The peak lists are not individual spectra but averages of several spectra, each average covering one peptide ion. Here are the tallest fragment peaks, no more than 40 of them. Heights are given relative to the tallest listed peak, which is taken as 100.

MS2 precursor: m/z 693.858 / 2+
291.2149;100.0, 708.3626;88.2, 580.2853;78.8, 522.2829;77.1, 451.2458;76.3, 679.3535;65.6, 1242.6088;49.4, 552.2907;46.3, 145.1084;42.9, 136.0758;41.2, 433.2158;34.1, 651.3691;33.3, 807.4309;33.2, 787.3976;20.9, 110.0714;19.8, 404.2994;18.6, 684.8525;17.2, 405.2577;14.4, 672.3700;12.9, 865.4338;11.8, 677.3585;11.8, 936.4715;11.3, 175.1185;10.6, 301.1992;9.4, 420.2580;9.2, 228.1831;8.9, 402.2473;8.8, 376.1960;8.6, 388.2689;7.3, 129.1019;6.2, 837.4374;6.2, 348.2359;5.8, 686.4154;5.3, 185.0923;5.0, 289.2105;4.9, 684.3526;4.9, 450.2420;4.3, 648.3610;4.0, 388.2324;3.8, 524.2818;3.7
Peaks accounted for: 291.2149 [y1 +K(itraq4)], 451.2458 [y2 +C(cam)], 522.2829 [y3 +A], 708.3626 [y4 +W], 807.4309 [y5 +V], 376.1960 [b3 +(itraq4)-SSG], 433.2158 [b4 +G], 580.2853 [b5 +F], 679.3535 [b6 +V], 865.4338 [b7 +W], 936.4715 [b8 +A], 552.2907 [a5], 837.4374 [a7], 684.8525 [precursor-18^2], 145.1084 [tag ion]
Proposed peptide: (itraq4)-SSGGFVWAC(cam)K(itraq4) (0.99)
Formula: C57[13C]6H95N15[15N]2O16S
Theoretical neutral mass: 1385.7005 Da

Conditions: In terms of species, the sample is from Plasmodium falciparum. Fragmentation used: HCD.